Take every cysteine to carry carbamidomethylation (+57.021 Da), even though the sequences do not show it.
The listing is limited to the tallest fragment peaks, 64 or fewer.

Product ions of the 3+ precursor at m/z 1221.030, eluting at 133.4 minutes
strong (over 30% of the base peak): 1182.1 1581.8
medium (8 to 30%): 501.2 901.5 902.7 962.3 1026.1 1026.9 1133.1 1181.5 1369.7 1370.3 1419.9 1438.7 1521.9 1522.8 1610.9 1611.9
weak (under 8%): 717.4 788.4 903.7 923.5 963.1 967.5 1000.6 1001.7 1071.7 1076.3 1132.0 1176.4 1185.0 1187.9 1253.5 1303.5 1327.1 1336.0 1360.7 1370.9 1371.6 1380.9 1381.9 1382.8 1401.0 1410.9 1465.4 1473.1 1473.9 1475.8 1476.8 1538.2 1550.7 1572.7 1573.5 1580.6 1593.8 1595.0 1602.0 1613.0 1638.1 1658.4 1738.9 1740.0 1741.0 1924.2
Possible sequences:
#1 DASNLPLLVSFIQLVKPGLGVDEALAVLAKQNNLT - 90%
Mods: none
Theoretical neutral mass: 3660.0502 Da
Backbone bonds with an ion: 12 of 34
Protein's organism: Schizosaccharomyces pombe
Observed mass: 3660.068 Da
Assignments: 501.2: b5, 717.4: y6, 788.4: y7, 901.5: y8, 923.5: b9, 962.3: y19^2, 1000.6: y9, 1026.1: y20^2, 1071.7: y10, 1132.0: y22^2, 1181.5: b34^3, 1369.7: y26^2, 1473.1: b29^2, 1475.8: y28^2, 1581.8: y15-NH3, 1593.8: b15-NH3, 1595.0: b15-NH3 M+1, 1610.9: b15, 1611.9: b15 M+1, 1738.9: b16, 1740.0: b16 M+1

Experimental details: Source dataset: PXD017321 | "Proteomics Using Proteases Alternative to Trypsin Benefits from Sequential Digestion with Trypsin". The origin of the sample is Schizosaccharomyces pombe OY26. Conditions of this sample: strain: oy26; material: whole cell lysate; extract: in-gel digest with AspN. Cleaved with Asp-N. Fragment spectra were generated by CID and measured on LTQ Orbitrap Elite. Low-resolution MS/MS; allow 0.5 m/z on fragment masses.